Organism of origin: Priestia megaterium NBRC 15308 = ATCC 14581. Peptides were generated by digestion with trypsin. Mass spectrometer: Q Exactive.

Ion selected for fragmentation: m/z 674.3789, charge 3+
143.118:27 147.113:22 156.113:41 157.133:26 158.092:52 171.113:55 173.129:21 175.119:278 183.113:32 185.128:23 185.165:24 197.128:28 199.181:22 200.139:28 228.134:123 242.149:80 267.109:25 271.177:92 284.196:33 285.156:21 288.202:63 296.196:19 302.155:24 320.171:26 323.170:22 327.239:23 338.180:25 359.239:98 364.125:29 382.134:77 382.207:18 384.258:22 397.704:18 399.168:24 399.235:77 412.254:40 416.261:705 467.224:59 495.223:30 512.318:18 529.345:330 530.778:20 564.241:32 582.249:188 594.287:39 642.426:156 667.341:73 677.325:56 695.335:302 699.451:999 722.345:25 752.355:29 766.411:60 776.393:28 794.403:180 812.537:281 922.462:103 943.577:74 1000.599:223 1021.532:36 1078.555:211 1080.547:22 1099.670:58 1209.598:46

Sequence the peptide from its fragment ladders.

Taking the precursor at m/z 674.3789 with its charge of 3+, we get a neutral mass of 2020.115 Da.

The y-ion series, read from the C-terminus, with a start of 19.018 (water plus a proton):
y1 175.119: +156.101 = R
y2 288.202: +113.083 = L/I
y3 359.239: +71.037 = A
y4 416.261: +57.022 = G
y5 529.345: +113.084 = L/I
y6 642.426: +113.081 = L/I
y7 699.451: +57.025 = G
y8 812.537: +113.086 = L/I
y9 943.577: +131.040 = M
y10 1000.599: +57.022 = G
y11 1099.670: +99.071 = V
Final y -> MH+: 921.45 = a gap, left open

We read the b series from the N-terminus, starting from a proton (1.007):
b? 338.180: +337.173 = a gap, left open
b? 467.224: +129.044 = E
b? 582.249: +115.025 = D
b? 695.335: +113.086 = L/I
b? 794.403: +99.068 = V
b? 922.462: +128.059 = Q
b? 1021.532: +99.070 = V
b? 1078.555: +57.023 = G
b? 1209.598: +131.043 = M

Sequence with mass gaps: [337.173 Da]EDLVQVGMLGLLGALR. Leu and Ile weigh the same, so both are written L.

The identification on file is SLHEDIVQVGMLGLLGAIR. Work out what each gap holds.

337.173: SLH, 337.175 by calculation
Whole peptide: calculated 2020.114 Da, measured 2020.115.

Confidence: 99%
Ions assigned: 175.119 -> y1; 288.202 -> y2; 359.239 -> y3; 416.261 -> y4; 529.345 -> y5; 642.426 -> y6; 699.451 -> y7; 812.537 -> y8; 943.577 -> y9; 1000.599 -> y10; 1099.670 -> y11; 338.180 -> b3; 467.224 -> b4; 582.249 -> b5; 695.335 -> b6; 794.403 -> b7; 397.704 -> b7++; 922.462 -> b8; 1021.532 -> b9; 1078.555 -> b10; 1209.598 -> b11; 158.092 -> y1-NH3; 271.177 -> y2-NH3; 399.235 -> y4-NH3; 512.318 -> y5-NH3; 183.113 -> b2-H2O; 320.171 -> b3-H2O; 564.241 -> b5-H2O; 677.325 -> b6-H2O; 776.393 -> b7-H2O; 530.778 -> b10-H2O++; 173.129 -> a2; 667.341 -> a6; 766.411 -> a7; 143.118 -> internal LG-CO; 157.133 -> internal AI-CO; 171.113 -> internal LG; 185.128 -> internal AI; 200.139 -> internal VQ-CO; 228.134 -> internal VQ; 242.149 -> internal LGA; 267.109 -> internal HE; 284.196 -> internal LGL; 285.156 -> internal QVG; 302.155 -> internal GML; 364.125 -> internal HED-H2O; 382.134 -> internal HED; 495.223 -> internal LHED